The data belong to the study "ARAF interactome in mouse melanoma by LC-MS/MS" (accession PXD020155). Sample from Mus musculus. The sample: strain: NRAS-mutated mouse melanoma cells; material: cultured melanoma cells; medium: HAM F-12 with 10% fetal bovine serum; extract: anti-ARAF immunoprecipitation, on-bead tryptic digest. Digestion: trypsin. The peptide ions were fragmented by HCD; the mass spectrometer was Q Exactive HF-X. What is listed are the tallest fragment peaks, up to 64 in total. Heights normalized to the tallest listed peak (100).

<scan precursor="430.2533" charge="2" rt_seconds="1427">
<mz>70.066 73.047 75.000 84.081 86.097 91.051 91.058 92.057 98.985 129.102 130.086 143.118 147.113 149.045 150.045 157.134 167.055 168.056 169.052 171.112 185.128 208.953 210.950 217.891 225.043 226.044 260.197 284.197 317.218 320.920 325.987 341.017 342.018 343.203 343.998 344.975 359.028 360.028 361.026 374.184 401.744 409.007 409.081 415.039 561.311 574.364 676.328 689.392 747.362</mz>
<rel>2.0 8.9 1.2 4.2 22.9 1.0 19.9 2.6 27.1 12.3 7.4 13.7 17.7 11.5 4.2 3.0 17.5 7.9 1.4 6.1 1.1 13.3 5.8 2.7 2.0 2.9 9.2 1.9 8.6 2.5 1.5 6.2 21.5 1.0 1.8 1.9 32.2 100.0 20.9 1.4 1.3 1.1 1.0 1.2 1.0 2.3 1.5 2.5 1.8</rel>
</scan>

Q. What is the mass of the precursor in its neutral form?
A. Taking the proton mass 1.00728 off the m/z and then multiplying by 2 gives 858.492 Da.

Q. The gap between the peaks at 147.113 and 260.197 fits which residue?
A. The separation is 113.084, consistent with leucine or isoleucine (L/I) at residue mass 113.084.

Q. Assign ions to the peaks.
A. immonium K-17 84.081, immonium L/I 86.097, y(1)-18 129.102, y(1)-17 130.086, a(2) 143.118, y(1) 147.113, b(2) 171.112, y(2) 260.197, y(3) 317.218, y(7)(2+) 401.744, y(5) 574.364, y(6) 689.392

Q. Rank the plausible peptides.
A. GLDTRGLK
Estimated probability: 0.98

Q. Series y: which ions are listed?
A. y1, y2, y3, y5, y6 and y7.

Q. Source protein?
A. Heterogeneous nuclear ribonucleoprotein U-like protein 1 (Hnrnpul1, Q8VDM6), residues 19 to 26.

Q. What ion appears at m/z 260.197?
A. That's y(2) at m/z 260.197, in other words the last 2 residues (LK), charge 1+.